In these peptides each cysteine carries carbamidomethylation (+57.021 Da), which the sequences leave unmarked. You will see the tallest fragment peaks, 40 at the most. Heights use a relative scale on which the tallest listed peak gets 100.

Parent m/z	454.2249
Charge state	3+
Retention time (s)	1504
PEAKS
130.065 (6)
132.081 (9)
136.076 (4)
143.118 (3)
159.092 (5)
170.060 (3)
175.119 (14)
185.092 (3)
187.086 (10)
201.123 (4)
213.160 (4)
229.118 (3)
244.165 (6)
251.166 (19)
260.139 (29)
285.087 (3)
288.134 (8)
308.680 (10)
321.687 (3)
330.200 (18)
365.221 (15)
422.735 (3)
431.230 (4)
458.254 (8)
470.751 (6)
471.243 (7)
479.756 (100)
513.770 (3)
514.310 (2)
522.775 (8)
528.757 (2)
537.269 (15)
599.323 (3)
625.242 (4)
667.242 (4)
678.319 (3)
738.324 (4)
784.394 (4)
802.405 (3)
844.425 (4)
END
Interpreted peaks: {"175.119": "y1 +R", "330.200": "y5++", "431.230": "y7++ +SD", "479.756": "y8++ +P", "537.269": "y9++ +D", "288.134": "b2 +TW", "514.310": "y4-NH3", "321.687": "y5-NH3++", "844.425": "y7-NH3", "470.751": "y8-H2O++", "471.243": "y8-NH3++", "528.757": "y9-NH3++", "260.139": "a2", "185.092": "int(PS)", "201.123": "int(SL)", "159.092": "immonium W"}
Proposed peptide: TWDPSDQSLRR (prob. 99%)
Modifications: none | Explained intensity: 62% | Bonds covered: 5 of 10 | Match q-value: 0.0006

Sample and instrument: The sample derives from Mus musculus. Experimental condition: genotype: PSD95-GFP knock-in, Cre in CaMKII excitatory neurons; neuron type: excitatory; extract: GFP nanobody pull-down of PSD95 complexes. The proteins had been digested by trypsin. Run on LTQ, fragmented with HCD.